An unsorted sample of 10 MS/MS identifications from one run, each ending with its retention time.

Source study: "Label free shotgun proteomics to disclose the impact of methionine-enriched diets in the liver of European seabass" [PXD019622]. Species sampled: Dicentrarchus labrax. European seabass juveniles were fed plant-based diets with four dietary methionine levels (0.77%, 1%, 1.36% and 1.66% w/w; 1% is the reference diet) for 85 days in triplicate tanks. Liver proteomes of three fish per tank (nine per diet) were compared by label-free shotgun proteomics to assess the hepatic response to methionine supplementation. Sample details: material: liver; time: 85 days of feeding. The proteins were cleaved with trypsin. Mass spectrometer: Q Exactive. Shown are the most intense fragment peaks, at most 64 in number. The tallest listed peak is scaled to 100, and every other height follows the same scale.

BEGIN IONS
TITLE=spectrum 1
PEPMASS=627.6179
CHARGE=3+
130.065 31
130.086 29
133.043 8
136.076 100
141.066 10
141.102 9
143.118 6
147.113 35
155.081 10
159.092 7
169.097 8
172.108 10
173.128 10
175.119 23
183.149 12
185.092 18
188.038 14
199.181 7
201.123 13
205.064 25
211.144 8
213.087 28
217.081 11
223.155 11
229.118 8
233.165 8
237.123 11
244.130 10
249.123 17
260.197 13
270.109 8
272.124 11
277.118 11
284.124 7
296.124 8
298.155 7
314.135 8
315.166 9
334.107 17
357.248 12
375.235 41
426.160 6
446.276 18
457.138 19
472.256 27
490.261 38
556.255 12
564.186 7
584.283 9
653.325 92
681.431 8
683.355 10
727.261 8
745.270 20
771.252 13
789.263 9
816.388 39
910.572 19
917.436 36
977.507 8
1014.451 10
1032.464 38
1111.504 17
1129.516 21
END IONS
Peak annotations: 175.119 y1+; 375.235 y3+; 490.261 y4+; 653.325 y5+; 816.388 y6+; 917.436 y7+; 1032.464 y8+; 1129.516 y9+; 205.064 b2+; 334.107 b3+; 472.256 y4-H2O+; 237.123 y4-NH3++; 1014.451 y8-H2O+; 1111.504 y9-H2O+; 556.255 y9-H2O++; 141.066 b2-CH4SO+; 270.109 b3-CH4SO+; 141.102 internal-AP-CO; 169.097 internal-AP; 173.128 internal-LS-CO; 185.092 internal-PD-CO; 201.123 internal-LS; 213.087 internal-PD; 217.081 internal-DT; 249.123 internal-EF-CO; 277.118 internal-EF; 284.124 internal-APD; 296.124 internal-PDT-H2O; 314.135 internal-PDT; 136.076 imm. Y
Peptide candidates:
  GM[Oxidation]EFLSAPDTYYDSLR, secure, 99%
Elution time: 106.1 minutes

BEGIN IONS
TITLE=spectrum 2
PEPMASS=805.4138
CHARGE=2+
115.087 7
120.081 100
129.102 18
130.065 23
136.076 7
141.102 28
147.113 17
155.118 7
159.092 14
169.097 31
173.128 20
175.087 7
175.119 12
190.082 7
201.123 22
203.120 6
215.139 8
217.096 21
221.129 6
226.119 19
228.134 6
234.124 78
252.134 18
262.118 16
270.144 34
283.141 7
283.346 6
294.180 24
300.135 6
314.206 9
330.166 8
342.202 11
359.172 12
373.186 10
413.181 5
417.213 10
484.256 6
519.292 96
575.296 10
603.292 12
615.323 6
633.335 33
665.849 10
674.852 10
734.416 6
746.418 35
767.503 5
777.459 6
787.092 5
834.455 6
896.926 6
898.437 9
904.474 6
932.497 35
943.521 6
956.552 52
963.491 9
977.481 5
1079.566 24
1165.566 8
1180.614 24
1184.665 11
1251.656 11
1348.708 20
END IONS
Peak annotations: 147.113 y1+; 294.180 y2+; 519.292 y4+; 633.335 y5+; 746.418 y6+; 932.497 y7+; 1079.566 y8+; 1180.614 y9+; 1251.656 y10+; 1348.708 y11+; 674.852 y11++; 262.118 b2+; 359.172 b3+; 977.481 b8+; 129.102 y1-H2O+; 665.849 y11-H2O++; 413.181 b4-NH3+; 234.124 a2+; 141.102 internal-PA-CO; 169.097 internal-PA; 226.119 internal-PQ; 228.134 internal-LN; 252.134 internal-PAT-H2O; 270.144 internal-PAT; 373.186 internal-PQF; 417.213 internal-FPAT; 603.292 internal-PATFW; 120.081 imm. F; 159.092 imm. W
Peptide candidates:
  NFPATFWLNPQFK, secure, 99%
Elution time: 134.4 minutes

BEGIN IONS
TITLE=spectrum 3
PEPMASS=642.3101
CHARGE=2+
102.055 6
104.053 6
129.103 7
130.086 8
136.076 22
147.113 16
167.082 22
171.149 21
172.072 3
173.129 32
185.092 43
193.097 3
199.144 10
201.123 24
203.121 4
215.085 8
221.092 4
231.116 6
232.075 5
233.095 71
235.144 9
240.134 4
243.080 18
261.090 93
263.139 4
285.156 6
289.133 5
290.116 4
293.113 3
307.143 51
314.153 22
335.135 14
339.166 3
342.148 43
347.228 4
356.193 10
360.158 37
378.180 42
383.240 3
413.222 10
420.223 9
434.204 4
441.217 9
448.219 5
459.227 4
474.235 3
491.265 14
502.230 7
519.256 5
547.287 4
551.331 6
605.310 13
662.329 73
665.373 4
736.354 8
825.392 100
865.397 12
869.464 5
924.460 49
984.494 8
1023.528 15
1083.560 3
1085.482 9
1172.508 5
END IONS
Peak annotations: 147.113 y1+; 307.143 y2+; 378.180 y3+; 491.265 y4+; 605.310 y5+; 662.329 y6+; 825.392 y7+; 924.460 y8+; 1023.528 y9+; 261.090 b2+; 360.158 b3+; 459.227 b4+; 129.103 y1-H2O+; 130.086 y1-NH3+; 289.133 y2-H2O+; 290.116 y2-NH3+; 474.235 y4-NH3+; 243.080 b2-H2O+; 342.148 b3-H2O+; 441.217 b4-H2O+; 102.055 a1+; 233.095 a2+; 171.149 internal-VV-CO; 172.072 internal-GN; 193.097 internal-YG-CO; 199.144 internal-VV; 203.121 internal-MV-CO; 221.092 internal-YG; 231.116 internal-MV; 232.075 internal-AC[Carbamidomethyl]; 235.144 internal-VY-CO; 263.139 internal-VY; 285.156 internal-GNI; 335.135 internal-YGN; 356.193 internal-GNIA; 434.204 internal-VYGN; 448.219 internal-YGNI; 104.053 imm. M; 136.076 imm. Y
Peptide candidates:
  EMVVYGNIAC[Carbamidomethyl]K, secure, 99%
Probable co-eluting peptide: LSGYEMEESIK, charge 2, m/z 643.30; its peaks: 201.123 b2+; 347.228 y3+; 736.354 y6+; 865.397 y7+; 1085.482 y9+; 1172.508 y10+
Elution time: 60.3 minutes

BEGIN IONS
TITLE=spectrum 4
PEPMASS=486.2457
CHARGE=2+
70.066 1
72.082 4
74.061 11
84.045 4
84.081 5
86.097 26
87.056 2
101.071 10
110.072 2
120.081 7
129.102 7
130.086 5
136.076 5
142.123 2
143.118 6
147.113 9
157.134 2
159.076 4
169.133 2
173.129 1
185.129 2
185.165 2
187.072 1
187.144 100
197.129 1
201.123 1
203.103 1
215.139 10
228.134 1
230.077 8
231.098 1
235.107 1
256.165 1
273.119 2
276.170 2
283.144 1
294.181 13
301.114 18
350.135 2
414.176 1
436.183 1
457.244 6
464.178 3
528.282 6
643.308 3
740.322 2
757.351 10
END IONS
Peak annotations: 147.113 y1+; 294.181 y2+; 457.244 y3+; 528.282 y4+; 643.308 y5+; 757.351 y6+; 215.139 b2+; 129.102 y1-H2O+; 130.086 y1-NH3+; 276.170 y2-H2O+; 740.322 y6-NH3+; 197.129 b2-H2O+; 74.061 a1+; 187.144 a2+; 159.076 internal-DA-CO; 187.072 internal-DA; 228.134 internal-LN; 230.077 internal-ND; 235.107 internal-AY; 301.114 internal-NDA; 350.135 internal-DAY; 464.178 internal-NDAY; 84.081 imm. K-NH3; 86.097 imm. L/I; 87.056 imm. N; 120.081 imm. F; 136.076 imm. Y
Peptide candidates:
  TLNDAYFK, secure, 99%
Elution time: 49.9 minutes

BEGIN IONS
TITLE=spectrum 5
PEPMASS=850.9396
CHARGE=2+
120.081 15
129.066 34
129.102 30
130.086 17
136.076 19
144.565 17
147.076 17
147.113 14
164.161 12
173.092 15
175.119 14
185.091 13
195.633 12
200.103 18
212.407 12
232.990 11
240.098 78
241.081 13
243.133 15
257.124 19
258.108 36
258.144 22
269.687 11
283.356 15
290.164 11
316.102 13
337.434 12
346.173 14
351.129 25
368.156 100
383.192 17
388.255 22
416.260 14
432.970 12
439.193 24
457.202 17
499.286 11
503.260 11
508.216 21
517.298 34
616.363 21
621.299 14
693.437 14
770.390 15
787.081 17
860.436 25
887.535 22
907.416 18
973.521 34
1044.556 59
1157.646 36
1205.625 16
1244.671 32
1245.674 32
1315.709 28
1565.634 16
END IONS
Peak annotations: 147.113 y1+; 388.255 y3+; 517.298 y4+; 616.363 y5+; 860.436 y7+; 973.521 y8+; 1044.556 y9+; 1157.646 y10+; 1244.671 y11+; 1315.709 y12+; 258.108 b2+; 457.202 b4+; 129.102 y1-H2O+; 130.086 y1-NH3+; 258.144 y2-NH3+; 499.286 y4-H2O+; 240.098 b2-H2O+; 241.081 b2-NH3+; 368.156 b3-H2O+; 439.193 b4-H2O+; 200.103 internal-QA; 243.133 internal-LE; 257.124 internal-QQ; 1245.674 y11+ 13C
Peptide candidates:
  EQQASLALEDVELQK, secure, 99%
Elution time: 84.8 minutes

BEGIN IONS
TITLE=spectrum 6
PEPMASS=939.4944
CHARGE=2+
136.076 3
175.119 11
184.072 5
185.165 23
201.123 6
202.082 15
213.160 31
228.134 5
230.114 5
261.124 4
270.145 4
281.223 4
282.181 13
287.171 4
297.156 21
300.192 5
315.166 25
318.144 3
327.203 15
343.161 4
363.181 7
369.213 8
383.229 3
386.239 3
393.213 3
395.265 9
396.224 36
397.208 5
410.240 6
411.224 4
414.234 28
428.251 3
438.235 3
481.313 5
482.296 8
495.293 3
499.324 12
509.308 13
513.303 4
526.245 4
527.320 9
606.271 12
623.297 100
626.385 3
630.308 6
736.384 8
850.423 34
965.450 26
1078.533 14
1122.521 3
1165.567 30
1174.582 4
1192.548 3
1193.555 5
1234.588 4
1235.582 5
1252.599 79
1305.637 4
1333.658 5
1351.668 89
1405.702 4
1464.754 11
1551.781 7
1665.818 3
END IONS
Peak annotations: 175.119 y1+; 363.181 y3+; 526.245 y4+; 623.297 y5+; 736.384 y6+; 850.423 y7+; 965.450 y8+; 1078.533 y9+; 1165.567 y10+; 1252.599 y11+; 1351.668 y12+; 1464.754 y13+; 1551.781 y14+; 1665.818 y15+; 213.160 b2+; 327.203 b3+; 414.234 b4+; 527.320 b5+; 626.385 b6+; 606.271 y5-NH3+; 1234.588 y11-H2O+; 1235.582 y11-NH3+; 1333.658 y12-H2O+; 396.224 b4-H2O+; 397.208 b4-NH3+; 509.308 b5-H2O+; 185.165 a2+; 386.239 a4+; 499.324 a5+; 184.072 internal-NS-H2O; 201.123 internal-SI; 202.082 internal-NS; 228.134 internal-LN; 261.124 internal-PY; 282.181 internal-SIV-H2O; 297.156 internal-LNS-H2O; 300.192 internal-SIV; 315.166 internal-LNS; 318.144 internal-PYG; 343.161 internal-LDN; 428.251 internal-LNSI; 136.076 imm. Y
Peptide candidates:
  VLNSIVSSLDNIPYGMR, secure, 99%
Elution time: 128.6 minutes

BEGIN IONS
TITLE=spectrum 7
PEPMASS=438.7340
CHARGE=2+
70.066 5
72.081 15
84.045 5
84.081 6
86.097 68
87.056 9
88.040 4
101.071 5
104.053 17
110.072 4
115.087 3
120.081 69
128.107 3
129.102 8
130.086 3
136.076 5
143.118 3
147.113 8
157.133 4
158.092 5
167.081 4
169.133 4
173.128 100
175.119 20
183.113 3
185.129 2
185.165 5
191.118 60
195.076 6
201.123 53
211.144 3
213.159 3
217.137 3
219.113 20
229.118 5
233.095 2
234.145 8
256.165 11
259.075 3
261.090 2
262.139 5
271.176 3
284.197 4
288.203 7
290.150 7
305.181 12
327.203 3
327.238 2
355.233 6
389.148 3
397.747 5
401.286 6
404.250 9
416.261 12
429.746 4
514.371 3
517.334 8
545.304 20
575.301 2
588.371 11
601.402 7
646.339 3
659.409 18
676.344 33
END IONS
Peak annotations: 175.119 y1+; 288.203 y2+; 416.261 y3+; 545.304 y4+; 676.344 y5+; 201.123 b2+; 158.092 y1-NH3+; 271.176 y2-NH3+; 183.113 b2-H2O+; 173.128 a2+; 233.095 internal-ME-CO; 261.090 internal-ME; 389.148 internal-MEQ; 84.045 imm. E-H2O; 86.097 imm. L/I; 101.071 imm. Q; 104.053 imm. M
Peptide candidates:
  SLMEQLR, probable, 95%
Probable co-eluting peptide: AFAALVASK, charge 2, m/z 439.26; its peaks: 147.113 y1+; 219.113 b2+; 234.145 y2+; 290.150 b3+; 305.181 y3+; 404.250 y4+; 517.334 y5+; 588.371 y6+; 659.409 y7+
Elution time: 50.9 minutes

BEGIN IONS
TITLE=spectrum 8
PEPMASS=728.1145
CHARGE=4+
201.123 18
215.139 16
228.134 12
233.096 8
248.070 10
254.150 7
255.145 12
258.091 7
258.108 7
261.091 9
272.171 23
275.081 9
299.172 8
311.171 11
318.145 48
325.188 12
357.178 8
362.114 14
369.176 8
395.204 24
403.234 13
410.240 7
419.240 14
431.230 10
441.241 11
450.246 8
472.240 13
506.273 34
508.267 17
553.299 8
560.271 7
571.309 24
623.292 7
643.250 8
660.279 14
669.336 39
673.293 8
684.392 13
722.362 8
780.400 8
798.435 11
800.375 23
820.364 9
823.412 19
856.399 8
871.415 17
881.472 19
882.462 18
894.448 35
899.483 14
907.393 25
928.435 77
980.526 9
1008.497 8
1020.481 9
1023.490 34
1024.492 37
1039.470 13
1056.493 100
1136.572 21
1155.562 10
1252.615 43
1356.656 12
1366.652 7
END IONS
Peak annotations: 272.171 y2+; 419.240 y3+; 506.273 y4+; 669.336 y5+; 800.375 y6+; 871.415 y7+; 928.435 y8+; 1056.493 y9+; 1155.562 y10+; 1252.615 y11+; 1366.652 y12+; 215.139 b2+; 472.240 b4+; 571.309 b5+; 684.392 b6+; 798.435 b7+; 899.483 b8+; 255.145 y2-NH3+; 1039.470 y9-NH3+; 553.299 b5-H2O+; 881.472 b8-H2O+; 882.462 b8-NH3+; 201.123 internal-TV; 228.134 internal-QV; 248.070 internal-SC[Carbamidomethyl]; 258.108 internal-EQ; 275.081 internal-C[Carbamidomethyl]N; 299.172 internal-QGI; 311.171 internal-NPV; 325.188 internal-PVQ; 357.178 internal-EQV; 362.114 internal-SC[Carbamidomethyl]N
Peptide candidates:
  LTEQVLNTVQGISC[Carbamidomethyl]NPVQGAMYSFPR, secure, 99%
Elution time: 132.3 minutes

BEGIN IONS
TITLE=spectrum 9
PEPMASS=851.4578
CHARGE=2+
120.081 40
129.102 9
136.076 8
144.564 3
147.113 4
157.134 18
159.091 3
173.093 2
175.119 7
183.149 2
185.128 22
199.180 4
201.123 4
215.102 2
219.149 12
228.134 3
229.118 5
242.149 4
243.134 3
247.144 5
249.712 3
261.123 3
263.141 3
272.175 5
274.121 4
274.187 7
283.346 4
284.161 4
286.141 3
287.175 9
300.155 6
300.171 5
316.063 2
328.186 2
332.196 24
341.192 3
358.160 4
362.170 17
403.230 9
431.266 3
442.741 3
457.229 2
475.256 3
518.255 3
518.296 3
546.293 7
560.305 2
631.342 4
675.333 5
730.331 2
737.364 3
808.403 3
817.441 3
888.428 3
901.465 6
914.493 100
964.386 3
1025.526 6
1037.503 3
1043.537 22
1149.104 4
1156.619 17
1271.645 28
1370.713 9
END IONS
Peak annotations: 175.119 y1+; 274.187 y2+; 403.230 y3+; 518.255 y4+; 631.342 y5+; 817.441 y7+; 914.493 y8+; 1043.537 y9+; 1156.619 y10+; 1271.645 y11+; 1370.713 y12+; 185.128 b2+; 332.196 b3+; 431.266 b4+; 546.293 b5+; 1025.526 y9-H2O+; 157.134 a2+; 518.296 a5+; 201.123 internal-DL-CO; 215.102 internal-VD; 219.149 internal-FV-CO; 229.118 internal-DL; 243.134 internal-LE; 247.144 internal-FV; 284.161 internal-PSV; 328.186 internal-VDL; 358.160 internal-DLE; 362.170 internal-FVD; 457.229 internal-VDLE; 475.256 internal-IFVD; 120.081 imm. F
Peptide candidates:
  AIFVDLEPSVIDEVR, secure, 99%
Elution time: 130.4 minutes

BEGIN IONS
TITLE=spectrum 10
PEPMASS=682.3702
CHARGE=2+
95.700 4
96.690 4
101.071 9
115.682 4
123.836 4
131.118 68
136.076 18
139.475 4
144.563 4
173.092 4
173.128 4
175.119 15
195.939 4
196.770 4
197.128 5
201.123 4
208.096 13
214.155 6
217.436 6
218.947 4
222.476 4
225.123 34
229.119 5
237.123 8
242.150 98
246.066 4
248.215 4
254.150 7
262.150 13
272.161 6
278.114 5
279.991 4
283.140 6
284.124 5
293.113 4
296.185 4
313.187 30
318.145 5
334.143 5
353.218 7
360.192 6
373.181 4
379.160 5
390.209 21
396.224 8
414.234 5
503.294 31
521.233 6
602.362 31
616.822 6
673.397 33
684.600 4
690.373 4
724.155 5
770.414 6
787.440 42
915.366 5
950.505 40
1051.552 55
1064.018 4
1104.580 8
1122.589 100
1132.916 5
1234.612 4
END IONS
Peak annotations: 175.119 y1+; 262.150 y2+; 390.209 y3+; 503.294 y4+; 602.362 y5+; 673.397 y6+; 787.440 y7+; 950.505 y8+; 1051.552 y9+; 1122.589 y10+; 242.150 b2+; 313.187 b3+; 414.234 b4+; 373.181 y3-NH3+; 770.414 y7-NH3+; 1104.580 y10-H2O+; 616.822 y11-H2O++; 225.123 b2-NH3+; 396.224 b4-H2O+; 214.155 a2+; 173.092 internal-AT; 278.114 internal-YN; 379.160 internal-TYN; 101.071 imm. Q; 136.076 imm. Y
Peptide candidates:
  LQATYNAVIQSR, secure, 99%
Elution time: 53.9 minutes